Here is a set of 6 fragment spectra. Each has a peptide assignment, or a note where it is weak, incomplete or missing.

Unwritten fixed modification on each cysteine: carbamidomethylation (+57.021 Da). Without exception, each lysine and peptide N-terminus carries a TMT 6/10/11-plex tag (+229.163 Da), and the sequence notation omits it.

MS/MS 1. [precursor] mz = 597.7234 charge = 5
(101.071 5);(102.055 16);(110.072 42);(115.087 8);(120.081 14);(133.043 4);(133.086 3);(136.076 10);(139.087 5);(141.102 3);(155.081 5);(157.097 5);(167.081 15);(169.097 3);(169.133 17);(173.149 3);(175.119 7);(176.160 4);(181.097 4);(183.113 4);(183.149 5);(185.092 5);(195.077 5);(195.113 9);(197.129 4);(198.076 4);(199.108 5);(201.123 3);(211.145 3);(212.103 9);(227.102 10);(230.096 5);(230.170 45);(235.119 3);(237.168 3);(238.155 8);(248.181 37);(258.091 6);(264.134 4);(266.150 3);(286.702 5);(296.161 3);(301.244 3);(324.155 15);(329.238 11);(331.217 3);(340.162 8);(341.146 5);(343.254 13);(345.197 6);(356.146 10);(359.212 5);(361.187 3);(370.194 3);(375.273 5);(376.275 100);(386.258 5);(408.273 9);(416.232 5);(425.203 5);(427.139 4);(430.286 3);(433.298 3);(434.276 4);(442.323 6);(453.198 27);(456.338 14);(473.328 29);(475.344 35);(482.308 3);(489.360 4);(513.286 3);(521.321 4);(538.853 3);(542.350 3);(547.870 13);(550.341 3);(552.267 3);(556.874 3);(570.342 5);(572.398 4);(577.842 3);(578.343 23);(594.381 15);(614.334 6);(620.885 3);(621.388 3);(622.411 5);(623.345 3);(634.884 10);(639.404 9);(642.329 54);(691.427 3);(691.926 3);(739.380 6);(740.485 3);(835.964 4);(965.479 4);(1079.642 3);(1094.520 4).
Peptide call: DLKPENILCEHPNQVS[Phospho]PVK
Est. probability: 99%
Not ruled out: none found
Precursor mass error: -0.2 ppm
Matched intensity: 38%
Cleavages seen: 10 of 18
Protein match: MAP kinase-interacting serine/threonine-protein kinase 2 (MKNK2, Q9HBH9)
Location: 205-223
Fragment ions: 376.275 = y1 +K, 475.344 = y2 +V, 572.398 = y3 +P, 286.702 = y3^2, 345.197 = b1 +D, 408.273 = b3^2 +LK, 521.321 = b5^2 +PE, 578.343 = b6^2 +N, 634.884 = b7^2 +I, 691.427 = b8^2 +L, 835.964 = b10^2 +CE, 740.485 = y5-H3PO4, 1079.642 = y8-H3PO4, 430.286 = a2, 340.162 = internal PNQ, 341.146 = internal PEN, 427.139 = internal CEH, 101.071 = imm. Q, 102.055 = imm. E, 110.072 = imm. H, 133.043 = imm. C(cam), 230.170 = cleaved tag, 691.926 = b8^2 isotope

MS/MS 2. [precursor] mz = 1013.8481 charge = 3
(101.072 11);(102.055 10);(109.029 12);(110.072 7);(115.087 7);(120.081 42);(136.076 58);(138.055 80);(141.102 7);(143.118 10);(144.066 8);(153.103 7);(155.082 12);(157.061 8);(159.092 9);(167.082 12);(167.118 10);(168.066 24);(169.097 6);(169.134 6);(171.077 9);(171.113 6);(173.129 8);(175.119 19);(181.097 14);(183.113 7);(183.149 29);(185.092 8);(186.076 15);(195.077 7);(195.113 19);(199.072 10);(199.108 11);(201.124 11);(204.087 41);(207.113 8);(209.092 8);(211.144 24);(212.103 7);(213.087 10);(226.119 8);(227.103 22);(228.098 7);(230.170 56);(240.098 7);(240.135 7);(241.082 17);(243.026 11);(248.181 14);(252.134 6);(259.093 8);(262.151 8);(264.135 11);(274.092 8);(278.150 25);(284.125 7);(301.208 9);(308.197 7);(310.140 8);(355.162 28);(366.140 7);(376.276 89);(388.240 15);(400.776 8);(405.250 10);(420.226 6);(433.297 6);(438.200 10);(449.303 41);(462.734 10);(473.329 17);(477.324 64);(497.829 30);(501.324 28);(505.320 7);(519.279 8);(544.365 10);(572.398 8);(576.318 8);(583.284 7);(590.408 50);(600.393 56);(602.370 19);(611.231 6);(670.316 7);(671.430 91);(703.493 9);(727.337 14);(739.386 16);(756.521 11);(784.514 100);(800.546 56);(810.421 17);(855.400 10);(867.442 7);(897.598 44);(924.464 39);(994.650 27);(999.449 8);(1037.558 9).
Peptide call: ASLVALPEQT[Phospho]ASEEET[Phospho]PPPLLTK
Est. probability: 50%
Not ruled out: ASLVALPEQTAS[Phospho]EEET[Phospho]PPPLLTK, probability 25%; ASLVALPEQT[Phospho]AS[Phospho]EEETPPPLLTK, probability 20%
Protein match: Apoptotic chromatin condensation inducer in the nucleus (ACIN1, Q9UKV3)
Location: 399-421
Fragment ions (first sequence): 376.276 = y1 +K, 477.324 = y2 +T, 590.408 = y3 +L, 703.493 = y4 +L, 800.546 = y5 +P, 400.776 = y5^2, 897.598 = y6 +P, 449.303 = y6^2, 994.650 = y7 +P, 497.829 = y7^2, 301.208 = b1 +A, 388.240 = b2 +S, 501.324 = b3 +L, 600.393 = b4 +V, 671.430 = b5 +A, 784.514 = b6 +L, 572.398 = y3-H2O, 473.329 = a3, 756.521 = a6, 308.197 = internal PPL, 355.162 = internal PEQ, 405.250 = internal PPPL, 101.072 = imm. Q, 102.055 = imm. E, 230.170 = cleaved tag

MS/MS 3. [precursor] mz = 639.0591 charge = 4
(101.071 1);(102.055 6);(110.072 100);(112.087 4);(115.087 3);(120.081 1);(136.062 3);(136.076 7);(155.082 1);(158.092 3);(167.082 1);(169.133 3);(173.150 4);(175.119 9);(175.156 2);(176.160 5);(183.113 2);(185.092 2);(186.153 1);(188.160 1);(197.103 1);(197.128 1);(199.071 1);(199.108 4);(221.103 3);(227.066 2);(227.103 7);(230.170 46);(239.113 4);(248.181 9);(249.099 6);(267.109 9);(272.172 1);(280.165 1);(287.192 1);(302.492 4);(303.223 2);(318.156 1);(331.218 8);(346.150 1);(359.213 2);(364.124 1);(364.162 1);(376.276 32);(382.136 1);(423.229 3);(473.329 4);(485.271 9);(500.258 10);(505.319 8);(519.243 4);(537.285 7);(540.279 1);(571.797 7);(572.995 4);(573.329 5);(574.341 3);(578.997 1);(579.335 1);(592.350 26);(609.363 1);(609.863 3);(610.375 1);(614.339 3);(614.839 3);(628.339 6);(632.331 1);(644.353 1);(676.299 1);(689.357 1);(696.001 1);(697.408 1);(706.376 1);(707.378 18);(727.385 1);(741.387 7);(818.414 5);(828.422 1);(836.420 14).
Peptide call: none found

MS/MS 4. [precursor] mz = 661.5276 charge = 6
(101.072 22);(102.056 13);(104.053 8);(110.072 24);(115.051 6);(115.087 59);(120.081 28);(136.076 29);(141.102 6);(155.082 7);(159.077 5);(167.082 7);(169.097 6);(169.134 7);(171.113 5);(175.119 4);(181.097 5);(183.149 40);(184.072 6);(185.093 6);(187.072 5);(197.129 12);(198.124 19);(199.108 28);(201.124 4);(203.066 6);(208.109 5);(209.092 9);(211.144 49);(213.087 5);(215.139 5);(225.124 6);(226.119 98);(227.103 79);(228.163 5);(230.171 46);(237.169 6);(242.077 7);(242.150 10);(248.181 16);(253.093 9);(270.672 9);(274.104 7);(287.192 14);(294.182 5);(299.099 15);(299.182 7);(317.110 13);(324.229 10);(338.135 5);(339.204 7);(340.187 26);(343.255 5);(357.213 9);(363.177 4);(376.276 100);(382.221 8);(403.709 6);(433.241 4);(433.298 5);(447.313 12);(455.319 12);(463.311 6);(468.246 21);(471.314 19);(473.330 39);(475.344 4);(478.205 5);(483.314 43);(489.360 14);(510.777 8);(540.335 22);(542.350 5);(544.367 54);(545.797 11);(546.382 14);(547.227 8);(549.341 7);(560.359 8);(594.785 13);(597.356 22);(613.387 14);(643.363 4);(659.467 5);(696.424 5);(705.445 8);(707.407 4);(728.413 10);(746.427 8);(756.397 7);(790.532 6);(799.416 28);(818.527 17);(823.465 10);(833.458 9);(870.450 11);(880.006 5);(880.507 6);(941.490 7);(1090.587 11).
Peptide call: GPVGGSDAAPQRLPLLPELQPQPLLPQHDS[Phospho]PAK via the M+2 peak
Est. probability: 95%
Not ruled out: none found
Matched intensity: 43%
Cleavages seen: 14 of 32
Protein match: Pantothenate kinase 1 (PANK1, Q8TE04)
Location: 186-218
Fragment ions: 376.276 = y1 +K, 447.313 = y2 +A, 544.367 = y3 +P, 594.785 = y8^2, 756.397 = y11^2 +PLL, 287.192 = b1 +G, 483.314 = b3 +PV, 540.335 = b4 +G, 597.356 = b5 +G, 799.416 = b7 +SD, 870.450 = b8 +A, 941.490 = b9 +A, 823.465 = b15^2, 880.006 = b16^2 +L, 613.387 = y4-H3PO4, 728.413 = y5-H3PO4, 433.241 = y6-H3PO4^2, 1090.587 = y8-H3PO4, 545.797 = y8-H3PO4^2, 707.407 = y11-H3PO4^2, 455.319 = a3, 274.104 = internal SDA, 317.110 = internal GGSD, 324.229 = internal LPL, 339.204 = internal LQP, 340.187 = internal LPE, 363.177 = internal PQH, 382.221 = internal PQR, 468.246 = internal PELQ, 478.205 = internal PQHD, 549.341 = internal PQPLL, 705.445 = internal PQRLPL, 101.072 = imm. Q, 102.056 = imm. E, 110.072 = imm. H, 230.171 = cleaved tag, 880.507 = b16^2 isotope

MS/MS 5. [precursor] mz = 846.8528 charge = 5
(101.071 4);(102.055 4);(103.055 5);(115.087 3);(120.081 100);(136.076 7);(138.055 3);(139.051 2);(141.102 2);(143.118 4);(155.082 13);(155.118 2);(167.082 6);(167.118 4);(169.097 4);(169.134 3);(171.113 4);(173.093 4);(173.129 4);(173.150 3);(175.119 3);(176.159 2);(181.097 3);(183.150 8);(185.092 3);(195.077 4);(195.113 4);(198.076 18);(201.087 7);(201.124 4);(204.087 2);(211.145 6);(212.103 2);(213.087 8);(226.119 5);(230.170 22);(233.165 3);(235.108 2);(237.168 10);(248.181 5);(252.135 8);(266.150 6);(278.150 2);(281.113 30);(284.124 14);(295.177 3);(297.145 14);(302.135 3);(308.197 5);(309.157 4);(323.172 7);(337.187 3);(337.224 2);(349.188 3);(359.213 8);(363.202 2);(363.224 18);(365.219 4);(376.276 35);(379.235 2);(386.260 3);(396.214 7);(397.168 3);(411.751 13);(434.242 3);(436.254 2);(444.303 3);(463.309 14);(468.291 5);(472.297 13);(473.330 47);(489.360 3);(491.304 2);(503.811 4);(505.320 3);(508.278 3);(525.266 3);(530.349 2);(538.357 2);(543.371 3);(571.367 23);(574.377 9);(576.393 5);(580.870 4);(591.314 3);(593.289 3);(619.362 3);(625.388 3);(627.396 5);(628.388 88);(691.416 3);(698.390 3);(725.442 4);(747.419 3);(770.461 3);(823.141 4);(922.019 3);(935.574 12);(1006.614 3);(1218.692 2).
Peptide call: not identified

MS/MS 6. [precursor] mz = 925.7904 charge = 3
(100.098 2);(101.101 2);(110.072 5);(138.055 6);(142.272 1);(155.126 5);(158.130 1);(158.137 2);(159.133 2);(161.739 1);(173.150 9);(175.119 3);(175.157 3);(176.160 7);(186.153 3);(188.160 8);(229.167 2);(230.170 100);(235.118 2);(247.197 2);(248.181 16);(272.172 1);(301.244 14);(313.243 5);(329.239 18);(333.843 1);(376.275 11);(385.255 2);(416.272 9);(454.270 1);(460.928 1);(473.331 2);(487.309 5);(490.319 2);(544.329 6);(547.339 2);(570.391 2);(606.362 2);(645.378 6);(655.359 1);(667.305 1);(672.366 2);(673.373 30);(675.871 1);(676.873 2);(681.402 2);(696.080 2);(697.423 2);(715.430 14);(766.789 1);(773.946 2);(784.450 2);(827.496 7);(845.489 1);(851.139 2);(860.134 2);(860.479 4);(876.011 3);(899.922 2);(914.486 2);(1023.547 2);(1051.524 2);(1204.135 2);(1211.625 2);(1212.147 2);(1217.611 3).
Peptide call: unassigned

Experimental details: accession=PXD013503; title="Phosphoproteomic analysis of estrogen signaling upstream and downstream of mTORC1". The sample was obtained from Homo sapiens. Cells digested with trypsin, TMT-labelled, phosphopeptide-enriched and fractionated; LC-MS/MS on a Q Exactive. Which instrument? Q Exactive.